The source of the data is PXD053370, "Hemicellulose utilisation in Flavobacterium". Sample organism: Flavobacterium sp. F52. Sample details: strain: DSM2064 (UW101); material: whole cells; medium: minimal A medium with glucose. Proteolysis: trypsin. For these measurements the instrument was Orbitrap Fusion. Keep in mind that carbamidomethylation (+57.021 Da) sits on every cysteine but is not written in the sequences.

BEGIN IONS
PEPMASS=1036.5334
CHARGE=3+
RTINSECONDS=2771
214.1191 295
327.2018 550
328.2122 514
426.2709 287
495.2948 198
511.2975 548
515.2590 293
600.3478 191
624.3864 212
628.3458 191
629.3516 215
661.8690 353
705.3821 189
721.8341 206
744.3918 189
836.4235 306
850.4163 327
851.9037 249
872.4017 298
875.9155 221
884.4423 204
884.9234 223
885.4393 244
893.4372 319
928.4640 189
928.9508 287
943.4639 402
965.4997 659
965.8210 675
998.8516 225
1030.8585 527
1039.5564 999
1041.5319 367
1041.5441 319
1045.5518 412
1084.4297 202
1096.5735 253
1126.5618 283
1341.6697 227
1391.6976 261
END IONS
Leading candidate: NVIVSETISHIEDNFSLLDDELLHNIK
Estimated probability: 90%
Theoretical neutral mass: 3106.5823 Da | Error: -1.3 ppm | Intensity explained: 41% | Backbone bonds with an ion: 9 of 26 | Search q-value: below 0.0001 | Neutral mass: 3106.578 Da | Stretches of unproven order: N1-V2, S5-I8, S9-F15, D19-L22, H24-K27
Ions assigned:
965.4997,y25+++
327.2018,b3
511.2975,y4
1030.8585,parent-NH3+++
661.8690,y11++
893.4372,b16++
214.1191,b2
426.2709,b4
1126.5618,y19++
1096.5735,y9
1341.6697,y23++
884.9234,b16-NH3++
624.3864,y5
884.4423,b16-H2O++
495.2948,b5-H2O
705.3821,y12++